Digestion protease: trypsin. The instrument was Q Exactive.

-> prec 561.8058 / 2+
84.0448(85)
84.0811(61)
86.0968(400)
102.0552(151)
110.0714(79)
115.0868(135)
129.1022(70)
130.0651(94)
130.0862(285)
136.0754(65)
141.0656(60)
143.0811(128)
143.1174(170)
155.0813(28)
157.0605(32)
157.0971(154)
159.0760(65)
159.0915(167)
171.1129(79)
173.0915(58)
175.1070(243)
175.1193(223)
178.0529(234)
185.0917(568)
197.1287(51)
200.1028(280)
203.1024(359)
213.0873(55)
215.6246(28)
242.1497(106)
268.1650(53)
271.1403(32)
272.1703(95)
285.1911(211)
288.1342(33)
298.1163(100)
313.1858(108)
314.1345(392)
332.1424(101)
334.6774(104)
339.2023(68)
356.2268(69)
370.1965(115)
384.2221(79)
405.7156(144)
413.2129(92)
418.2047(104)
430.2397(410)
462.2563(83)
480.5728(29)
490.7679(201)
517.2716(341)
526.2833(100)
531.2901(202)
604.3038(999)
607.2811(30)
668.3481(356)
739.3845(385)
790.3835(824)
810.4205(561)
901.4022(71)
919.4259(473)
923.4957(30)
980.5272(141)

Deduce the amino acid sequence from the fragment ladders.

Precursor record: m/z 561.8058 | charge 2+ | neutral mass 1121.597 Da.

y ladder as read from the C-terminus, with water plus a proton (19.018) as the base:
y1 175.1193: +156.1015 = R
y3 418.2047: +243.0854 = perhaps D + Q, or E + N, or G + W (order unknown)
y4 531.2901: +113.0854 = L/I
y5 668.3481: +137.0580 = H
y6 739.3845: +71.0364 = A
y7 810.4205: +71.0360 = A
y9 980.5272: +170.1067 = perhaps A + V, or G + L/I (order unknown)
Last y ion to whole peptide (MH+): 142.08 = maybe A + A

Series: b; read from: N-terminus; start: a proton (1.007):
b2 143.0811: +142.0738 = maybe A + A
b3 200.1028: +57.0217 = G
b4 313.1858: +113.0830 = L/I
b5 384.2221: +71.0363 = A

What the steps support is (142.0738 Da)GLAAHL(243.0854 Da)R; they leave the rest open. L stands for leucine or isoleucine, which have the same mass.

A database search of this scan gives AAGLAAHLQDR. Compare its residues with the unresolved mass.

142.0738 = AA (calculated 142.074)
243.0854 = QD (calculated 243.086)
Total: 1121.594 Da calculated, 1121.597 Da from the precursor.

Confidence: 0.99
Marked peaks: 175.12 y1; 418.20 y3; 531.29 y4; 668.35 y5; 334.68 y5 2+; 739.38 y6; 370.20 y6 2+; 810.42 y7; 405.72 y7 2+; 462.26 y8 2+; 980.53 y9; 490.77 y9 2+; 526.28 y10 2+; 143.08 b2; 200.10 b3; 313.19 b4; 384.22 b5; 115.09 a2; 285.19 a4; 356.23 a5; 242.15 AGL internal; 84.04 Q-NH3 immonium; 86.10 L/I immonium; 110.07 H immonium
Probable second peptide in the scan: TTEWSSPTGR (2+), giving 203.10 b2; 332.14 b3; 430.24 y4; 517.27 y5; 604.30 y6; 790.38 y7; 919.43 y8